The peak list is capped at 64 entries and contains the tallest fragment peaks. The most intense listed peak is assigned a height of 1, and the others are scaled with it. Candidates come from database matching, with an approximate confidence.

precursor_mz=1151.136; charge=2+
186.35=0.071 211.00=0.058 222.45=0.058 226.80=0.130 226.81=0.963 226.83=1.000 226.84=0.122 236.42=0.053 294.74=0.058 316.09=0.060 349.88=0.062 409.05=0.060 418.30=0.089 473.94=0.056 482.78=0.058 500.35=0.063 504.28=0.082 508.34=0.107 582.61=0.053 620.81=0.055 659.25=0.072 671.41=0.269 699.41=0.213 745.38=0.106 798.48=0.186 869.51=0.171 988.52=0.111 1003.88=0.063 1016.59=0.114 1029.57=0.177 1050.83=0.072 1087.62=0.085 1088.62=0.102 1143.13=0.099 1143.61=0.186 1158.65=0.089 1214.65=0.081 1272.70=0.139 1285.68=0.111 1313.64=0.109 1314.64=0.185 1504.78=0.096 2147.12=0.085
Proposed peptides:
* (+304.21)-LGSHVAFAANPNFYGK(+304.21), confident
Formula: C95[13C]14H163N23[15N]4O27
Intensity explained: 34%
Bond coverage: 10 of 15
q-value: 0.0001
Source protein: ABC transporter, substrate binding protein (appA, Q6ML31)
Observed mass: 2300.257 Da
Order not shown by the fragments: G2-H4, P11-F13, G15-K16
Peak identities:
418.30  b1
508.34  y2
671.41  y3
699.41  b4
798.48  b5
869.51  b6
1016.59  b7
1029.57  y6
1087.62  b8
1088.62  b8 isotope
1143.61  y7
1158.65  b9
1214.65  y8
1272.70  b10
1285.68  y9

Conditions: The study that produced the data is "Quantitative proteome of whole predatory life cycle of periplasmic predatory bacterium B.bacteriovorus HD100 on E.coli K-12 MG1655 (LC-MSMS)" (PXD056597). Species of origin: Bdellovibrio bacteriovorus HD100. The digesting enzyme was trypsin. Instrument = Orbitrap Fusion Lumos.